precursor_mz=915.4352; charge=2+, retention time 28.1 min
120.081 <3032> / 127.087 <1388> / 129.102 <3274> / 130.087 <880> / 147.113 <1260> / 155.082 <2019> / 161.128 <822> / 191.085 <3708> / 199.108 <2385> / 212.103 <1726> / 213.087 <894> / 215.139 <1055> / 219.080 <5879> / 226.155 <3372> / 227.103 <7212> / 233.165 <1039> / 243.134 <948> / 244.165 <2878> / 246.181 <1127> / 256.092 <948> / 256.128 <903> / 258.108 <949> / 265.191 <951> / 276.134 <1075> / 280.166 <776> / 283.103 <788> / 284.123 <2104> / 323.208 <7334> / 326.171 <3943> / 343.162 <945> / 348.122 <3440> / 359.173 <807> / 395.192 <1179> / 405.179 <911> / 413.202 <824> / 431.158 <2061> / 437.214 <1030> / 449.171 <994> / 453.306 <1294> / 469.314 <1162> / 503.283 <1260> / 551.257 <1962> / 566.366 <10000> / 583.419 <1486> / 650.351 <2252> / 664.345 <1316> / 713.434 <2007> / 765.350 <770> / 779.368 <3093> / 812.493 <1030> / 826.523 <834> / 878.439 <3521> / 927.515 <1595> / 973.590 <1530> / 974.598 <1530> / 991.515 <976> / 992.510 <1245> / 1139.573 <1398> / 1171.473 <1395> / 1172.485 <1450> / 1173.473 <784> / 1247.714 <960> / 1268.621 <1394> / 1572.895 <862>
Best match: M[Oxidation]AETLEFNDIFQEVK
Estimated probability: 99%
Mods: oxidation on M1
Chemical formula: C81H124N18O28S
Precursor error: +0.3 ppm
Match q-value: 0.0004
From protein: FACT complex subunit SSRP1 (Ssrp1, Q08943)
Residues: 1-15
Organism: Mus musculus
Residues the ladder does not order: M1-A2, N8-I10, Q12-E13
Marked peaks: 120.08 -> immonium F, 129.10 -> y1-18, 130.09 -> y1-17, 147.11 -> y1, 155.08 -> b2-64, 191.09 -> a2, 219.08 -> b2, 246.18 -> y2, 284.12 -> b3-64, 343.16 -> int(NDI), 348.12 -> b3, 405.18 -> int(FQE), 431.16 -> b4-18, 449.17 -> b4, 503.28 -> y4, 650.35 -> y5, 992.51 -> y8, 1139.57 -> y9, 1268.62 -> y10

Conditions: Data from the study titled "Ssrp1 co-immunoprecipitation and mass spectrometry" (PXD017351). The sample comes from Mus musculus. Peptides were generated by digestion with trypsin. Note that the data were acquired on Q Exactive with HCD fragmentation.